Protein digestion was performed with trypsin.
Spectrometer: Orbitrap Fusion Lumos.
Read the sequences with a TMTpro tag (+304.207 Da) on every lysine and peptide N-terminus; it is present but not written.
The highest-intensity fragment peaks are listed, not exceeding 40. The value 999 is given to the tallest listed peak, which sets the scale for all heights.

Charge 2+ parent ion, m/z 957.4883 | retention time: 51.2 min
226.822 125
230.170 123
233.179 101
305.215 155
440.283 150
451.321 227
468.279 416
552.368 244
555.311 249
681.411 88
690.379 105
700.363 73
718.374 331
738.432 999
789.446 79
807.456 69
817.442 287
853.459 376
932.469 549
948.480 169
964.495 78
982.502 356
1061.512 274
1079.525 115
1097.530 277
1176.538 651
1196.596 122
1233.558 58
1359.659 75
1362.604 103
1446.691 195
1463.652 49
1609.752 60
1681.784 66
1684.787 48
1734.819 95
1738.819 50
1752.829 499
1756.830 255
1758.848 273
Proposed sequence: YSYVDEN[Deamidated]GETK
Est. probability: 0.99
Competing matches: none in contention
Modified residues: deamidation on N7
Molecular formula: C72[13C]14H130N14[15N]4O30
Theoretical neutral mass: 1912.9551 Da
Share of listed intensity explained: 80%
Cleavages seen: 10 of 10
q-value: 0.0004
Precursor neutral mass: 1912.962 Da
Fragment matches: intact tag 305.215; a1 440.283; y1 451.321; b1 468.279; y2 552.368; b2 555.311; y3 681.411; a3 690.379; b3-18 700.363; b3 718.374; y4 738.432; a4 789.446; b4 817.442; y5 853.459; b5 932.469; parent-18^2 948.480; y6-18 964.495; y6 982.502; b6 1061.512; y7-18 1079.525; y7 1097.530; b7 1176.538; y8 1196.596; b8 1233.558; y9 1359.659; b9 1362.604; y10 1446.691; b10 1463.652